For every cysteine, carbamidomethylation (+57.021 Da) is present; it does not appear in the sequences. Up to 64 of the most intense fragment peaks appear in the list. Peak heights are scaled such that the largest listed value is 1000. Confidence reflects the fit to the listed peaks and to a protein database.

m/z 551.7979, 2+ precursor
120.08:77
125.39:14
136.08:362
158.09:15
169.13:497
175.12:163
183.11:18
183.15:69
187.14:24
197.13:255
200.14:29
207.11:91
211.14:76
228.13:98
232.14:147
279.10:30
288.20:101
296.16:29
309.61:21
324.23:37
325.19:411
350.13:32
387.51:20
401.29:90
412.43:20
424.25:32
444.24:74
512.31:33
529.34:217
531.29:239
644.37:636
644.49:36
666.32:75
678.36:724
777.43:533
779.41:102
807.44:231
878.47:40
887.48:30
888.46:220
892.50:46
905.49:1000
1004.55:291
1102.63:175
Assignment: [-17.0265]-QLAYDQLLR
Match confidence: 99%
Lower-ranked matches: none
Formula: C50H79N13O15 | Precursor error: -0.6 ppm | Protein match: Serine/threonine-protein kinase TOR (LOC113507625, A0A7E5X1F0) | Observed mass: 1101.581 Da | Residues whose order the peaks leave open: Q1-L2
Annotated peaks:
120.08:77 = unknown
125.39:14 = unknown
136.08:362 = immonium Y
158.09:15 = y1-NH3
169.13:497 = unknown
175.12:163 = y1
183.11:18 = unknown
183.15:69 = unknown
187.14:24 = unknown
197.13:255 = a2
200.14:29 = unknown
207.11:91 = b2-H2O
211.14:76 = unknown
228.13:98 = unknown
232.14:147 = unknown
279.10:30 = unknown
288.20:101 = y2
296.16:29 = b3
309.61:21 = unknown
324.23:37 = unknown
325.19:411 = unknown
350.13:32 = int(AYD)
387.51:20 = unknown
401.29:90 = y3
412.43:20 = unknown
424.25:32 = unknown
444.24:74 = unknown
512.31:33 = y4-NH3
529.34:217 = y4
531.29:239 = unknown
644.37:636 = y5
644.49:36 = unknown
666.32:75 = unknown
678.36:724 = unknown
777.43:533 = unknown
779.41:102 = unknown
807.44:231 = y6
878.47:40 = y7
887.48:30 = unknown
888.46:220 = unknown
892.50:46 = unknown
905.49:1000 = unknown
1004.55:291 = unknown
1102.63:175 = unknown

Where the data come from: The study covers Spodoptera frugiperda and Trichoplusia ni. The protease here was trypsin. The software merged each recognised isotope cluster into one peak at charge 1.